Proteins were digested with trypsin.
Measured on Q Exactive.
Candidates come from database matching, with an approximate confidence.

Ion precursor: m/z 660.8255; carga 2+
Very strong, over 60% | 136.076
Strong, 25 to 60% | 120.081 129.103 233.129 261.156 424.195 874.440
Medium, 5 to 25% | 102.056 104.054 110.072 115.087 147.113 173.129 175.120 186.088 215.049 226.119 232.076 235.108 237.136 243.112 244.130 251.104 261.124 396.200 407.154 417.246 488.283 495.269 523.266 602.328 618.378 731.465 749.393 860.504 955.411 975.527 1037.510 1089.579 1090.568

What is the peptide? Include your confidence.
AC[Carbamidomethyl]NDELAMLRK
Probability correct: 99%

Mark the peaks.
102.056 -> immonium E, 104.054 -> immonium M, 129.103 -> y1-H2O+, 147.113 -> y1+, 232.076 -> b2+, 618.378 -> y5+, 731.465 -> y6+, 860.504 -> y7+, 975.527 -> y8+, 1089.579 -> y9+
Probable co-eluting peptide: GGTAHVSTEDYDFNAGVNK, charge 3, m/z 661.30; its peaks: 261.156 -> y2+, 417.246 -> y4+, 424.195 -> b5+, 488.283 -> y5+, 523.266 -> b6+, 602.328 -> y6+, 749.393 -> y7+, 955.411 -> b10+